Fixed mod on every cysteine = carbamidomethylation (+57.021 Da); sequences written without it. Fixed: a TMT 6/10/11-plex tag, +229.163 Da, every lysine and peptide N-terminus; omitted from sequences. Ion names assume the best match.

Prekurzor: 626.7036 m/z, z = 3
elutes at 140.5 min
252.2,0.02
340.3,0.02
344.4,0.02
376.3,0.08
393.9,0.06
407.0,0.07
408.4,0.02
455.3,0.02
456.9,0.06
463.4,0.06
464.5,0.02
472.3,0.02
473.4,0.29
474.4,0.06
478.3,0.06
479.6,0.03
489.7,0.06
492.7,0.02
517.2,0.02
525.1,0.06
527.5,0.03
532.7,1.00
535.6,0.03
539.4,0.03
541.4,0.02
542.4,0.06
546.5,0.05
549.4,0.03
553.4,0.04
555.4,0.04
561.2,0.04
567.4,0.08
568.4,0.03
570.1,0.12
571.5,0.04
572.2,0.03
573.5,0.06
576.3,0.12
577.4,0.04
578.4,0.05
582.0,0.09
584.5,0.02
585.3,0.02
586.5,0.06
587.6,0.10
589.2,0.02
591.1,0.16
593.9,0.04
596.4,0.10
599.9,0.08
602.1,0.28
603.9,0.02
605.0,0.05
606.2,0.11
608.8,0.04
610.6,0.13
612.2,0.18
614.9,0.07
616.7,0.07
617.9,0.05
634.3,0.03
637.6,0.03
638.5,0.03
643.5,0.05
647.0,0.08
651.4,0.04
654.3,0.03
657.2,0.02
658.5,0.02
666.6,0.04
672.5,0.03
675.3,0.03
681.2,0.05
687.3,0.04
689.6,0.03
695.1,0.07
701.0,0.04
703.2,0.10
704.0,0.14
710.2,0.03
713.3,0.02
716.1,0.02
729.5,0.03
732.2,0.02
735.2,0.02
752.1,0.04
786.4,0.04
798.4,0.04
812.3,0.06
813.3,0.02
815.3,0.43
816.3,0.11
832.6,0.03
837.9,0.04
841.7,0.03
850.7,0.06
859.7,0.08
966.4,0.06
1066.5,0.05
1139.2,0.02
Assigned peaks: y1 376.3, y2 473.4, y3 586.5, y8++ 532.7, y9++ 596.4, b3 527.5, b5 815.3, y9-H2O++ 587.6, y2 isotope 474.4, b5 isotope 816.3
Rank 1: LALCQPPGPELPK (confidence 99%)
Elemental formula: C80[13C]8H146N18[15N]2O22S
Monoisotopic mass: 1877.0850 Da
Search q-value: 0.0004
Precursor neutral mass: 1877.089 Da
Order not shown by the fragments: L1-L3, P6-E10

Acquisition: The sample derives from Homo sapiens. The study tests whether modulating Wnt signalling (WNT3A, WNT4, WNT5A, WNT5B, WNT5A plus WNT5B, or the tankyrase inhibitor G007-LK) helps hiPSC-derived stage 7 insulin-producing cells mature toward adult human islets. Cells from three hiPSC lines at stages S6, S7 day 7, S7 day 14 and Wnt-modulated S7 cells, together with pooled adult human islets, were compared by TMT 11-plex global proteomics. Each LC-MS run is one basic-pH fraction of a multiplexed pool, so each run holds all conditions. Protein digestion was performed with trypsin. MS instrument: Orbitrap Fusion | fragmentation: CID. Fragment tolerance: 0.5 m/z.